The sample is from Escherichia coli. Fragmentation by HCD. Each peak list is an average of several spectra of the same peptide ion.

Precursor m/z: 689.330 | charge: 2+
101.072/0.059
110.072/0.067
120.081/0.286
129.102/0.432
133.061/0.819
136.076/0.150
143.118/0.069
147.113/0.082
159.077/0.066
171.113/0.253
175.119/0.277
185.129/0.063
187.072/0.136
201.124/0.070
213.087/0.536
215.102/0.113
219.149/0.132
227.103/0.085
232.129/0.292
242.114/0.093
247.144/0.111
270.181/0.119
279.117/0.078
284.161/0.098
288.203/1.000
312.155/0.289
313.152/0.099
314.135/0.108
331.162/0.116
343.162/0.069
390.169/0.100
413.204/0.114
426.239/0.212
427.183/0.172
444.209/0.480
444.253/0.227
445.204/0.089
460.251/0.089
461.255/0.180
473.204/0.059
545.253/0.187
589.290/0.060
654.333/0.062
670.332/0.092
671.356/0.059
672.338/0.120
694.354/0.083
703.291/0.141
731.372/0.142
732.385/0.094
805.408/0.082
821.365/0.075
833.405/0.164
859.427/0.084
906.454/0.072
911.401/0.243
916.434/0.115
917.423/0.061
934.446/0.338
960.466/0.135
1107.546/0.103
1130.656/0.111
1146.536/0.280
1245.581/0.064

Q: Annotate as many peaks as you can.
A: 133.061 (y1 +N); 232.129 (y2 +V); 444.209 (y4 +PD); 545.253 (y5 +T); 331.162 (b3 +SDK); 444.253 (b4 +L); 670.332 (b6 +PE); 833.405 (b7 +Y); 934.446 (b8 +T); 1146.536 (b10 +PD); 1245.581 (b11 +V); 215.102 (y2-NH3); 427.183 (y4-NH3); 313.152 (b3-H2O); 314.135 (b3-NH3); 426.239 (b4-H2O); 916.434 (b8-H2O); 917.423 (b8-NH3); 805.408 (a7); 906.454 (a8); 312.155 (internal PDV); 390.169 (internal PEY); 413.204 (internal TPDV); 703.291 (internal PEYTPD); 136.076 (Y immonium)

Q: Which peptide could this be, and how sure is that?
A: SDKLPEYTPDVN
Probability correct: 99%